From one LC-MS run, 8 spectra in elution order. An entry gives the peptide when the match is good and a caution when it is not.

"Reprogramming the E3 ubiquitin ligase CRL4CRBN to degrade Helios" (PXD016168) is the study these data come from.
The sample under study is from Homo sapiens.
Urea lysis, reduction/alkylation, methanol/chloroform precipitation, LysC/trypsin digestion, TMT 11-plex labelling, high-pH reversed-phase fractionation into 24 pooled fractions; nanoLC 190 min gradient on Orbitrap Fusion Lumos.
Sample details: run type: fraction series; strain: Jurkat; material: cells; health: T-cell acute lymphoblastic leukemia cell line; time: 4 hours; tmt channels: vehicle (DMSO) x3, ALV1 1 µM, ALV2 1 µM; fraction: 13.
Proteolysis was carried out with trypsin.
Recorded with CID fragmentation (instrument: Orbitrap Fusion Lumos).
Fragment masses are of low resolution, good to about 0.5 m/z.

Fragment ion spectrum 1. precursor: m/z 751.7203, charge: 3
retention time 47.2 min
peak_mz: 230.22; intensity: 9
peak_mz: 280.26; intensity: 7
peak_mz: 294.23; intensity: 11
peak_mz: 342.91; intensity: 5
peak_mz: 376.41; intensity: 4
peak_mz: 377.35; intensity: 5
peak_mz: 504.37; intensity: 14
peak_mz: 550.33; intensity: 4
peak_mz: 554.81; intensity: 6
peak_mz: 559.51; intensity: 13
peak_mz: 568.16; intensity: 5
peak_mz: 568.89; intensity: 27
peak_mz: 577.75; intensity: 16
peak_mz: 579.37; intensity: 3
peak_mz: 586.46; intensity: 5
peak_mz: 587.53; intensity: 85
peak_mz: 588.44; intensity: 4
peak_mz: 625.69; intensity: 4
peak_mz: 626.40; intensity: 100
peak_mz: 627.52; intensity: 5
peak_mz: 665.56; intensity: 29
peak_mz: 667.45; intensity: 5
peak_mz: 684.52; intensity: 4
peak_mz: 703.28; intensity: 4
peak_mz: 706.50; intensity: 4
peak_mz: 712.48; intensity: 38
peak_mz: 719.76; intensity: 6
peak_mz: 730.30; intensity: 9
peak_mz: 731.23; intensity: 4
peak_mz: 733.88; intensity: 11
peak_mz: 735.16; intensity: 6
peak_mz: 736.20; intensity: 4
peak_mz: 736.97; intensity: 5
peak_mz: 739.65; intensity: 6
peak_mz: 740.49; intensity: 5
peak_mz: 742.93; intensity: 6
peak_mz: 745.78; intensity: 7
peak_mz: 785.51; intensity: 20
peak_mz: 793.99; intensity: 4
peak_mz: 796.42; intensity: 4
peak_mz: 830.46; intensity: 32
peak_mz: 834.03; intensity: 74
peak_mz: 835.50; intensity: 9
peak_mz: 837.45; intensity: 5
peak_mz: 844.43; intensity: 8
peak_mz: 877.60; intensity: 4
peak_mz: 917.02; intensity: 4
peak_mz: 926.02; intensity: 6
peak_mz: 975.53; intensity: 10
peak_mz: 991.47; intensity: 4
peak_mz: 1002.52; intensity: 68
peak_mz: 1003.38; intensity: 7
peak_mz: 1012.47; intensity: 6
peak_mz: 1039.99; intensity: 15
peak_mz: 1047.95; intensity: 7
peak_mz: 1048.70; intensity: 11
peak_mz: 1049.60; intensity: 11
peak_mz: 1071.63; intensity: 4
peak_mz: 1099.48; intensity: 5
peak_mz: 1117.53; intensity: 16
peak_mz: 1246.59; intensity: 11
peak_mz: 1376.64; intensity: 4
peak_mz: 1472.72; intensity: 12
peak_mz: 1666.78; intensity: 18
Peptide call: (+229.16)-K(+229.16)PPPEEN(+0.98)GDYTYVER [99%]
Fragment assignments: 294.23 (b1^2), 342.91 (b2^2), 504.37 (b5^2), 550.33 (y9-18^2), 559.51 (a1 or y9^2), 568.89 (b6^2), 587.53 (b1), 588.44 (b1 M+1), 626.40 (b7^2), 684.52 (b2), 712.48 (b9^2), 736.97 (y12^2), 745.78 (precursor-18^3), 793.99 (b10^2), 830.46 (y6), 834.03 (y14^2), 835.50 (b11-18^2), 844.43 (b11^2), 917.02 (b12-18^2), 926.02 (b12^2), 975.53 (b13^2), 1002.52 (y8), 1003.38 (y8 M+1), 1039.99 (b14^2), 1099.48 (y9-18), 1117.53 (y9), 1246.59 (y10), 1472.72 (y12), 1666.78 (y14)

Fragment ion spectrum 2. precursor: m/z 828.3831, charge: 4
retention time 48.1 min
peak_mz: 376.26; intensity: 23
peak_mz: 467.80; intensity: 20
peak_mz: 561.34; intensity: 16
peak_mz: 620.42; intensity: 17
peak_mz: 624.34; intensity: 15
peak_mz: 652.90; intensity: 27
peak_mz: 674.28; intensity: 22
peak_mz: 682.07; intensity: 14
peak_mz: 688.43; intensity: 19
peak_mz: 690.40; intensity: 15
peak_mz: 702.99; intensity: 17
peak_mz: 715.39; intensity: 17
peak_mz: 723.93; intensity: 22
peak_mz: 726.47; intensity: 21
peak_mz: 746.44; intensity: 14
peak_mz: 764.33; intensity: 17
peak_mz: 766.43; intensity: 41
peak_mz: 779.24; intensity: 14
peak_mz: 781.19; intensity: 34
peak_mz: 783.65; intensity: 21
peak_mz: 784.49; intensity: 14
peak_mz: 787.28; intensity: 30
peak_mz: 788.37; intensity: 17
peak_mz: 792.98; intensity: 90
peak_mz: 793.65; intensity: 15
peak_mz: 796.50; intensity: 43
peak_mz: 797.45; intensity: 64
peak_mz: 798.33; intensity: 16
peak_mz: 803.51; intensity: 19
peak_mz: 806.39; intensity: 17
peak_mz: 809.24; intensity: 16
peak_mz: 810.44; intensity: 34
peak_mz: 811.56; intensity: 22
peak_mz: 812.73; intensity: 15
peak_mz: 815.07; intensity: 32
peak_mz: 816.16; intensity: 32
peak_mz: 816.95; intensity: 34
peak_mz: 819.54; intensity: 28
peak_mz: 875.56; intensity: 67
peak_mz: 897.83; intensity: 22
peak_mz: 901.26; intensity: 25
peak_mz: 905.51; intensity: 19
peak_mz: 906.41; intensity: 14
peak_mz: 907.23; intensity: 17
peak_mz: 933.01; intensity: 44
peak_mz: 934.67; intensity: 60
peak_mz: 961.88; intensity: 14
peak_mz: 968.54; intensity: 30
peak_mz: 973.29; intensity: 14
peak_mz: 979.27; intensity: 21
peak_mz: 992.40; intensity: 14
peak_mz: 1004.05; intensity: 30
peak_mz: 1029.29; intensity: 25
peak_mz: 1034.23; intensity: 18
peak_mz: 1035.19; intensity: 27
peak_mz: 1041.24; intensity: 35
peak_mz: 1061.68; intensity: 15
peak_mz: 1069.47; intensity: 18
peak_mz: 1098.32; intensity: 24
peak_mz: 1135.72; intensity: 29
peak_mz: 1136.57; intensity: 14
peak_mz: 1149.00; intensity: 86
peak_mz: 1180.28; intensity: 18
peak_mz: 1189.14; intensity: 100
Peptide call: (+229.16)-DFYAAHPSADAAN(+0.98)GSNEDRGEVADEDK(+229.16) [85%] / (+229.16)-DFYAAHPSADAANGSN(+0.98)EDRGEVADEDK(+229.16) [10%]
Fragment assignments for the first candidate: 376.26 (y1), 467.80 (b6^2), 620.42 (y3), 652.90 (b10^2), 682.07 (y10^2), 688.43 (b11^2), 723.93 (b12^2), 726.47 (b4), 746.44 (y11^2), 781.19 (b13^2), 797.45 (b5), 798.33 (b5 M+1), 806.39 (y5), 875.56 (y14^2), 905.51 (y6), 933.01 (y15^2), 968.54 (y16^2), 1004.05 (y17^2), 1061.68 (y18^2), 1189.14 (y21^2)

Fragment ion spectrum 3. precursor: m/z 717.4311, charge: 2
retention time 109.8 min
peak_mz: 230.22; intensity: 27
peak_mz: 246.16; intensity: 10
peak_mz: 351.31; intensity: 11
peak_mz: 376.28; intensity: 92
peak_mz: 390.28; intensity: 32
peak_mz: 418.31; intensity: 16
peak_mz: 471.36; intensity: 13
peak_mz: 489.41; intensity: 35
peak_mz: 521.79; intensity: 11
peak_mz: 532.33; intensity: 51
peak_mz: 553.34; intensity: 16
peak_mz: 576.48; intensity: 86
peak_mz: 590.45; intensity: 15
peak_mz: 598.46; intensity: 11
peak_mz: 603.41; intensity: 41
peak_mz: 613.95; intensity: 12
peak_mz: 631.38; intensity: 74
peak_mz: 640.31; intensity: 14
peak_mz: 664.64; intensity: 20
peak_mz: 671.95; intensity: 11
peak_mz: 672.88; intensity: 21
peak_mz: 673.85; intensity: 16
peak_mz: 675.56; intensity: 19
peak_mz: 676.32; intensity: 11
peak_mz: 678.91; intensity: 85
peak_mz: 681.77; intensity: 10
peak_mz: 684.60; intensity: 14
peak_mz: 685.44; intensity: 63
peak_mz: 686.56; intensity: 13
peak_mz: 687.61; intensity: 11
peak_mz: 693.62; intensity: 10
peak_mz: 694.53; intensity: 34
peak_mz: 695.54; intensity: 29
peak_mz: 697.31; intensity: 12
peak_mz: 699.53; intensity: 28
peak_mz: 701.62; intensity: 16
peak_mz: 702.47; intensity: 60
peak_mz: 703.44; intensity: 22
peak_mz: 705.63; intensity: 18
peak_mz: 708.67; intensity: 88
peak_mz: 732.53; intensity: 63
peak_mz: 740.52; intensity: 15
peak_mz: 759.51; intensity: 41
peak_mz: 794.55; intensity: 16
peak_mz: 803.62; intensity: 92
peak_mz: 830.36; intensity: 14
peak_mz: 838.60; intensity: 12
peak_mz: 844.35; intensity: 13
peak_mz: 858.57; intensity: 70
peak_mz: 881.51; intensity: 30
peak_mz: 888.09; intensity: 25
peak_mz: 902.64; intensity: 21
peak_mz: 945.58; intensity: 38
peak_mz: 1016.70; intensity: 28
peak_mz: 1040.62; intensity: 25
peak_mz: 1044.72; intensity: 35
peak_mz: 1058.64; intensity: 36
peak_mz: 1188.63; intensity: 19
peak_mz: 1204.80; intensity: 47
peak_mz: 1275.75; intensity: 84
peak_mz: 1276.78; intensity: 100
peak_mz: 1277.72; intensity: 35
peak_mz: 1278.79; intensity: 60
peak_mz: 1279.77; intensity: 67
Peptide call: (+229.16)-GMNVAGVSLK(+229.16) [99%]
Fragment assignments: 376.28 (y1), 390.28 (a2), 418.31 (b2), 471.36 (y2-18), 489.41 (y2), 532.33 (b3), 576.48 (y3), 603.41 (a4), 631.38 (b4), 675.56 (y4), 685.44 (b5-17), 686.56 (b5-17 M+1), 702.47 (b5), 703.44 (b5 M+1), 708.67 (precursor-18^2), 732.53 (y5), 759.51 (b6), 803.62 (y6), 858.57 (b7), 902.64 (y7), 945.58 (b8), 1016.70 (y8), 1040.62 (b9-18), 1058.64 (b9)

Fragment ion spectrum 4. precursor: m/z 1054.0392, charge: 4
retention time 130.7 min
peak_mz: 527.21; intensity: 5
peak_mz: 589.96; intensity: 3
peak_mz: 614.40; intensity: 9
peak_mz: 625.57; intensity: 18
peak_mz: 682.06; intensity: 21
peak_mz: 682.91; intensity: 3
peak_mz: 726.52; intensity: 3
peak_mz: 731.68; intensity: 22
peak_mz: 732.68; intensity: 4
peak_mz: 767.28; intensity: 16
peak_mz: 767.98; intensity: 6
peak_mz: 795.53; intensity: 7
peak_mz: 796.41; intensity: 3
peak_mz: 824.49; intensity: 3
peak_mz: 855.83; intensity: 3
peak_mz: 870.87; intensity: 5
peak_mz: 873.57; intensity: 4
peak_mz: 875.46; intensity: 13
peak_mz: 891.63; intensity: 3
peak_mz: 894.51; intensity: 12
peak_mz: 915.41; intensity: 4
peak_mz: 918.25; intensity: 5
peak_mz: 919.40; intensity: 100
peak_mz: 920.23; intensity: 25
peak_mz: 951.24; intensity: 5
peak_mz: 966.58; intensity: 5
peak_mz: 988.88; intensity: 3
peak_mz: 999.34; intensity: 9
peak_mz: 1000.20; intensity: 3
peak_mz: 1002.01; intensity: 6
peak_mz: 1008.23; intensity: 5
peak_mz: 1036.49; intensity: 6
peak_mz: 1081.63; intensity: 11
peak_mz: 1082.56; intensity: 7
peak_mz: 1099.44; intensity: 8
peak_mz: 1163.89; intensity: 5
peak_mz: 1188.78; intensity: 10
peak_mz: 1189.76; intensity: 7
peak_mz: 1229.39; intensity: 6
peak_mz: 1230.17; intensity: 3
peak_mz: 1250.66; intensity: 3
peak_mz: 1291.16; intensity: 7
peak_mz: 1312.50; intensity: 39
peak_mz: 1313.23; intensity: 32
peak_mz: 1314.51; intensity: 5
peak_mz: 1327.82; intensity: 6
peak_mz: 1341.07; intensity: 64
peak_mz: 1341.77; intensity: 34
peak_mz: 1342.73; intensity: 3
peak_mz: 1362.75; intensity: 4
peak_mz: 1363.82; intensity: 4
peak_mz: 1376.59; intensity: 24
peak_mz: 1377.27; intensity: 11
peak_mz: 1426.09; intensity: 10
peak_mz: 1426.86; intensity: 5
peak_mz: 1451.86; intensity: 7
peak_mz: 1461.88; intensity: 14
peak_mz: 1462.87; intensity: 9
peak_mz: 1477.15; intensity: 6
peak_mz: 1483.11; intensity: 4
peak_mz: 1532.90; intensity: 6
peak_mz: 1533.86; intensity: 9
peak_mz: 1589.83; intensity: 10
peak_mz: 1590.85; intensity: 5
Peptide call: (+229.16)-APESPPSADPALVAGPAEEAEC(+57.02)PPPRQ(+0.98)PQPAQNVLAAPR [15%] / (+229.16)-APESPPSADPALVAGPAEEAEC(+57.02)PPPRQPQ(+0.98)PAQNVLAAPR [15%] / (+229.16)-APESPPSADPALVAGPAEEAEC(+57.02)PPPRQPQPAQN(+0.98)VLAAPR [5%] / something else [65%]
Fragment assignments for the first candidate: 614.40 (b4), 625.57 (b11^2), 682.06 (b12^2), 731.68 (b13^2), 767.28 (b14^2), 875.46 (y24^3), 894.51 (y25^3), 919.40 (y17^2), 966.58 (b8), 1081.63 (b9), 1082.56 (b9 M+1), 1188.78 (b22^2), 1312.50 (y24^2), 1341.07 (y25^2), 1362.75 (b12), 1376.59 (y26^2), 1426.09 (y27^2), 1461.88 (b13), 1462.87 (b13 M+1), 1483.11 (y28^2), 1532.90 (b14), 1589.83 (b15), 1590.85 (b15 M+1)

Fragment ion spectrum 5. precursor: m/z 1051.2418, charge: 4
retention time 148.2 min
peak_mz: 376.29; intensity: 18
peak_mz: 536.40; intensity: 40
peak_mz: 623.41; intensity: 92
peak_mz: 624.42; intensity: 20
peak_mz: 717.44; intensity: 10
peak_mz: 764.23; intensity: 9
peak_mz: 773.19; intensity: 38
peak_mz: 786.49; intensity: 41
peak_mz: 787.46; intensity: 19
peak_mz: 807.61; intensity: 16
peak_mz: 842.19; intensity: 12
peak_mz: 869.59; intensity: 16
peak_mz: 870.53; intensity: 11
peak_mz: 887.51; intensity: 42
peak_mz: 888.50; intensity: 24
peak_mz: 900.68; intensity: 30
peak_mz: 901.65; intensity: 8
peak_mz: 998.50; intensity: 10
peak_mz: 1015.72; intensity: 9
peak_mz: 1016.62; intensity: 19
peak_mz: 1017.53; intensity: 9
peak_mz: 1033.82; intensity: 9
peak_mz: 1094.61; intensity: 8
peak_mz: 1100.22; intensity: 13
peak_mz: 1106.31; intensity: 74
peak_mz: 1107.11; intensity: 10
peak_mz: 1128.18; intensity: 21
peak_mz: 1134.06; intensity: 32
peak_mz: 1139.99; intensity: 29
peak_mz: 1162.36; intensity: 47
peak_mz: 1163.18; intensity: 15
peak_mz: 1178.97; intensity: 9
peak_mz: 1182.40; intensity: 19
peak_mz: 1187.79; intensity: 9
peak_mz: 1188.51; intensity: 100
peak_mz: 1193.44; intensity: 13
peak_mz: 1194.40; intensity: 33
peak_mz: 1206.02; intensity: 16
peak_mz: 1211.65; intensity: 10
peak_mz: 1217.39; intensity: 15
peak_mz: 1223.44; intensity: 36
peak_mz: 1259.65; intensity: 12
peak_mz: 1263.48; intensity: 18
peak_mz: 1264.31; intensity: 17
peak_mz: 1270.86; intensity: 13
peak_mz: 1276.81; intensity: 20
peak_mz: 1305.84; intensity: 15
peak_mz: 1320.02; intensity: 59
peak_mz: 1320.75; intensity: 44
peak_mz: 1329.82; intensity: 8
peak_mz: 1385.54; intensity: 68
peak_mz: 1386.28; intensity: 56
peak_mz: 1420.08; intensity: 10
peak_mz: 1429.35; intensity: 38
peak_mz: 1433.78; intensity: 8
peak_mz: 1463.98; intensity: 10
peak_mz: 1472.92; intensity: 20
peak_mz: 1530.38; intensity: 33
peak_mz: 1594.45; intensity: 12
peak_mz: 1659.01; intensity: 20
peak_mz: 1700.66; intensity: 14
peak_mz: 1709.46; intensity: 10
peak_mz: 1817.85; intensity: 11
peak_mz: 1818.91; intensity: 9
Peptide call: (+229.16)-QPSVDLTDDDQTSSVPHSAISDIMSSDQETYSC(+57.02)K(+229.16) [90%]
Fragment assignments: 376.29 (y1), 536.40 (y2), 623.41 (y3), 624.42 (y3 M+1), 717.44 (y10^2), 773.19 (b12^2), 786.49 (y4), 787.46 (y4 M+1), 869.59 (b6), 870.53 (b6 M+1), 887.51 (y5), 888.50 (y5 M+1), 998.50 (y6-18), 1016.62 (y6), 1017.53 (y6 M+1), 1162.36 (b20^2), 1193.44 (y19^2), 1206.02 (b21^2), 1259.65 (y8), 1263.48 (b22^2), 1320.02 (b23^2), 1329.82 (y22^2), 1385.54 (b24^2), 1433.78 (y10), 1817.85 (b15), 1818.91 (b15 M+1)

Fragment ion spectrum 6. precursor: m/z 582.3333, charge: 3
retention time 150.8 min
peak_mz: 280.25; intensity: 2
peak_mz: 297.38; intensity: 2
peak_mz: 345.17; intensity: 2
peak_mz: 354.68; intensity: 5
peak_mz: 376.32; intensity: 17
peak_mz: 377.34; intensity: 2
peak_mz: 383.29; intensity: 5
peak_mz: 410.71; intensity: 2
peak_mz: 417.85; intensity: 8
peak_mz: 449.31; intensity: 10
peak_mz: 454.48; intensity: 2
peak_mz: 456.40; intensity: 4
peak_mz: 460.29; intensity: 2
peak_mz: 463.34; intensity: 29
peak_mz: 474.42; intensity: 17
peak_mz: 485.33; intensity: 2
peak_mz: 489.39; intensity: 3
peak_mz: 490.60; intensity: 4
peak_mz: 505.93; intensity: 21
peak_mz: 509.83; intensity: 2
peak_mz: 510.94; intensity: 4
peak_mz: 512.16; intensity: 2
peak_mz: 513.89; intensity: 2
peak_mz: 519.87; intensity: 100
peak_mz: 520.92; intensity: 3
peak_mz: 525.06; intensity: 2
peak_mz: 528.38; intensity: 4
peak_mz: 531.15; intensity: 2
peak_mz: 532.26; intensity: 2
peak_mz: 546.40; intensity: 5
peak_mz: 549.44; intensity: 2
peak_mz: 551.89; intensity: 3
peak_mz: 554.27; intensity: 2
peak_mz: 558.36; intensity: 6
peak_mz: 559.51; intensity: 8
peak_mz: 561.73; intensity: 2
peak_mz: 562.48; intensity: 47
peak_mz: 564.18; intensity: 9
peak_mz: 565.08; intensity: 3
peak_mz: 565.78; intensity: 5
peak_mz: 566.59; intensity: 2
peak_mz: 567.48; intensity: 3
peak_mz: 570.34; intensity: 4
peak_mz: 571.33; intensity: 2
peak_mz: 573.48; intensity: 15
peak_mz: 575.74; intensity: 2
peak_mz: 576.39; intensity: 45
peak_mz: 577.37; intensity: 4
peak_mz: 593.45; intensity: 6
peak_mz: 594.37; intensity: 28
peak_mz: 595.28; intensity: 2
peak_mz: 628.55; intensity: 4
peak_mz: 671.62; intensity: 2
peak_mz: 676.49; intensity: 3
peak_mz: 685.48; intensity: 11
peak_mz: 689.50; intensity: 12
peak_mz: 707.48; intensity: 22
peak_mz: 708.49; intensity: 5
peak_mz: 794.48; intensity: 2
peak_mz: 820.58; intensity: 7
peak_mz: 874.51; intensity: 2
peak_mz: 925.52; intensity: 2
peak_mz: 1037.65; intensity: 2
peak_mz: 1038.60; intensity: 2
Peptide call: (+229.16)-LIHDGC(+57.02)LLW(+31.99)K(+229.16) [90%]
Fragment assignments: 376.32 (y1), 377.34 (y1 M+1), 383.29 (b5^2), 456.40 (b2), 463.34 (b6^2), 593.45 (b3), 594.37 (y2), 595.28 (y2 M+1), 685.48 (b9^2), 689.50 (y3-18), 707.48 (y3), 820.58 (y4), 925.52 (b6), 1037.65 (y6), 1038.60 (b7)

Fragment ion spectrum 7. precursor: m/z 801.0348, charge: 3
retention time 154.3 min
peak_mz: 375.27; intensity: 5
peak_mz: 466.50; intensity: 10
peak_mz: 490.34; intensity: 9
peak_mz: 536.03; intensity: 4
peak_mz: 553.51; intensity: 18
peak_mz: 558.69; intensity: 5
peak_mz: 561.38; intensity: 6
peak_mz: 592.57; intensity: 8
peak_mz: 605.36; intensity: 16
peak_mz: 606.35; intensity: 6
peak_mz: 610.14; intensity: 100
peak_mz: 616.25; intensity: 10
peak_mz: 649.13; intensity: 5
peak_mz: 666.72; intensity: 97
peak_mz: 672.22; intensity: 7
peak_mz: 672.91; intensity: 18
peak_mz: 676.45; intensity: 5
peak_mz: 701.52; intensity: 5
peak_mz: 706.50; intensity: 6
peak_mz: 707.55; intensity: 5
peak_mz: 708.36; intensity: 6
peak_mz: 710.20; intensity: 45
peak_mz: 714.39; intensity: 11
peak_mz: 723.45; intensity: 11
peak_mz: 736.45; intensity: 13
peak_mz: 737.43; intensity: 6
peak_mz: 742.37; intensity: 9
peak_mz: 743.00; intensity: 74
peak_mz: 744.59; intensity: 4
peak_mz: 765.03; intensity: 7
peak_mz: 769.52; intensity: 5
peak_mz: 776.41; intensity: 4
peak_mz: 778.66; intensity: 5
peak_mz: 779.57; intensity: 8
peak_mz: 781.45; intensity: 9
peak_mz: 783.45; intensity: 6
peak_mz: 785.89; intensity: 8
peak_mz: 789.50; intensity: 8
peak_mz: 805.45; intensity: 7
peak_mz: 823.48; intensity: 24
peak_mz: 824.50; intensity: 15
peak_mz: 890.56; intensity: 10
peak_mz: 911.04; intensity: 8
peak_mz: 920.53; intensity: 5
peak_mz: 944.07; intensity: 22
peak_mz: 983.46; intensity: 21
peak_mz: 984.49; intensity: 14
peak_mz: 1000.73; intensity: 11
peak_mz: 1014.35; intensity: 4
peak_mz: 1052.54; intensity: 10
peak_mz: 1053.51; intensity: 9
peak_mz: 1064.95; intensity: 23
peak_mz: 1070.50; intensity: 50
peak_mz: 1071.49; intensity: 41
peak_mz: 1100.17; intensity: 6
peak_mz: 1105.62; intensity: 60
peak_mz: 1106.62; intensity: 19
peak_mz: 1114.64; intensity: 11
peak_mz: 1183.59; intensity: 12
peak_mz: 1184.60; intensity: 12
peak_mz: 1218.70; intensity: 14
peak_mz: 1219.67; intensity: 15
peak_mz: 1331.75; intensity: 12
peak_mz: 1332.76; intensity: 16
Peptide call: (+229.16)-MTVDES(+27.99)GQLISC(+57.02)SMDDTVR [85%] / something else [15%]
Fragment assignments: 375.27 (y3), 490.34 (y4), 536.03 (y9^2), 553.51 (b8^2), 561.38 (b3), 592.57 (y10^2), 605.36 (y5), 606.35 (y5 M+1), 610.14 (b9^2), 649.13 (y11^2), 666.72 (b10^2), 676.45 (b4), 710.20 (b11^2), 736.45 (y6), 737.43 (y6 M+1), 823.48 (y7), 824.50 (y7 M+1), 920.53 (b6), 983.46 (y8), 984.49 (y8 M+1), 1064.95 (b17^2), 1070.50 (y9), 1071.49 (y9 M+1), 1105.62 (b8), 1106.62 (b8 M+1), 1183.59 (y10), 1218.70 (b9), 1331.75 (b10)

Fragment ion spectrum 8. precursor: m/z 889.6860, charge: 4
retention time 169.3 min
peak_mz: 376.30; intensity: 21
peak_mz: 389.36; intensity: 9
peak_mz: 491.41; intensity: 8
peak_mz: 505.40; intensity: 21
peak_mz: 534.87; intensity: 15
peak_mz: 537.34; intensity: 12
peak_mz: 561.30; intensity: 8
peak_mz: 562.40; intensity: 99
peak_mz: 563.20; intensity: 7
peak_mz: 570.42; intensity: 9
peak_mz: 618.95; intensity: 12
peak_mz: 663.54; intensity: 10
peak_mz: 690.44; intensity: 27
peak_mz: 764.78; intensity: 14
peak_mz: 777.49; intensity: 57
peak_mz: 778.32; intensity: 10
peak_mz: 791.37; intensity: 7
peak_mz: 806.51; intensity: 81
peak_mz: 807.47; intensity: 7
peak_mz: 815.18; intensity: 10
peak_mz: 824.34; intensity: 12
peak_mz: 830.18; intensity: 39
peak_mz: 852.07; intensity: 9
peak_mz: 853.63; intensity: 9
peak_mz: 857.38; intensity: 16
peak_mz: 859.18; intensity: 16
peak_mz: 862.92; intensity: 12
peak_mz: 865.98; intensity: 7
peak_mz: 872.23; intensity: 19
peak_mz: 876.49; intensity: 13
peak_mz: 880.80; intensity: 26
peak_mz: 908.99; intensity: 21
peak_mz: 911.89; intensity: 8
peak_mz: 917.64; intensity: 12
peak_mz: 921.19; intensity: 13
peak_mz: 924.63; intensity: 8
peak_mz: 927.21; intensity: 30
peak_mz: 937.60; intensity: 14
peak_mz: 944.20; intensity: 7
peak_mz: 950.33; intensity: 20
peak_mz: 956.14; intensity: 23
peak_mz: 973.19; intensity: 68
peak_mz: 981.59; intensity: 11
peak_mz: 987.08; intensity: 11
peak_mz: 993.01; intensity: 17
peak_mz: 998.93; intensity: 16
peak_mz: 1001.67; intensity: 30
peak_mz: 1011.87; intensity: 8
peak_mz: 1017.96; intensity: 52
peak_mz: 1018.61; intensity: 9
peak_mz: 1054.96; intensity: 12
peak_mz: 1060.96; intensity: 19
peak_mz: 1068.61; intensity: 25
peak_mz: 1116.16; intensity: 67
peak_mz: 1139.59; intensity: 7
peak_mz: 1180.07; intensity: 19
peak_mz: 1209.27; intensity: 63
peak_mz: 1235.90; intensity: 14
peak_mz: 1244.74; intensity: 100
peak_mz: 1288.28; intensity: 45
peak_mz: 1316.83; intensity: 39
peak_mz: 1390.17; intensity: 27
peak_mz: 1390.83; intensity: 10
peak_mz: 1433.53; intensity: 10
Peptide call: (+229.16)-LYNPENIYLSEHGGGAGNN(+0.98)WASGFSQGEK(+229.16) [50%] / (+229.16)-LYNPENIYLSEHGGGAGN(+0.98)NWASGFSQGEK(+229.16) [45%]
Fragment assignments for the first candidate: 376.30 (y1), 389.36 (y5^2), 491.41 (y7^2), 505.40 (y2), 534.87 (y8^2), 562.40 (y3), 563.20 (y3 M+1), 570.42 (y9^2), 663.54 (y10^2), 690.44 (y4), 777.49 (y5), 778.32 (y5 M+1), 806.51 (y13^2), 852.07 (b12^2), 908.99 (b14^2), 924.63 (y6), 927.21 (y17^2), 937.60 (b15^2), 973.19 (b16^2), 981.59 (y7), 987.08 (y18-18^2), 1001.67 (b17^2), 1068.61 (y8), 1116.16 (b19^2), 1139.59 (y9), 1209.27 (b20^2), 1244.74 (b21^2), 1288.28 (b22^2), 1316.83 (b23^2), 1390.17 (b24^2)